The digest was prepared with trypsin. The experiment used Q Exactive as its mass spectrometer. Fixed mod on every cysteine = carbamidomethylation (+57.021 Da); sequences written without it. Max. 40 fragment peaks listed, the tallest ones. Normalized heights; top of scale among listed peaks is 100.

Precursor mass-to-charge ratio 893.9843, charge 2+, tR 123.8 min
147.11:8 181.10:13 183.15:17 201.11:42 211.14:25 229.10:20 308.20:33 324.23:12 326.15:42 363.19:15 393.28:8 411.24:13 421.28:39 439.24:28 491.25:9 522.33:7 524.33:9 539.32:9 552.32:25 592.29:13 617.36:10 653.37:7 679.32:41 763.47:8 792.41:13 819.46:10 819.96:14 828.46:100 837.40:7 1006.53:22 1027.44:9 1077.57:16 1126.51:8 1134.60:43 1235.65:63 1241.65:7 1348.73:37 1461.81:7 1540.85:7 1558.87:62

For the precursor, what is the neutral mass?
Result 1785.954 Da; calc: (m/z − 1.00728) × 2.

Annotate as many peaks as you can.
* 147.11 = y1
* 183.15 = int(PL-CO)
* 201.11 = a2
* 211.14 = int(PL)
* 229.10 = b2
* 308.20 = int(PPL)
* 324.23 = int(PLL)
* 326.15 = b3
* 363.19 = y3
* 411.24 = a4
* 421.28 = int(PPLL)
* 439.24 = b4
* 491.25 = y4
* 522.33 = int(PPLLT)
* 524.33 = a5
* 552.32 = b5
* 592.29 = y5
* 653.37 = b6
* 679.32 = y6
* 792.41 = y7
* 819.46 = y16-H2O^2
* 819.96 = y16-H2O^2+i
* 828.46 = y16^2
* 1006.53 = y9
* 1077.57 = y10
* 1134.60 = y11
* 1235.65 = y12
* 1348.73 = y13
* 1461.81 = y14
* 1540.85 = y15-H2O
* 1558.87 = y15

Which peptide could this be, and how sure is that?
{"MPPLLTGALTISTQSEK": "almost certain"}

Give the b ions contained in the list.
b2, b3, b4, b5 and b6.

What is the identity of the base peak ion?
m/z 828.46 is identified as y16^2, representing the last 16 residues (PPLLTGALTISTQSEK), charge 2+.

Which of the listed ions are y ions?
y1, y3, y4, y5, y6, y7, y9, y10, y11, y12, y13, y14, y15 and y16.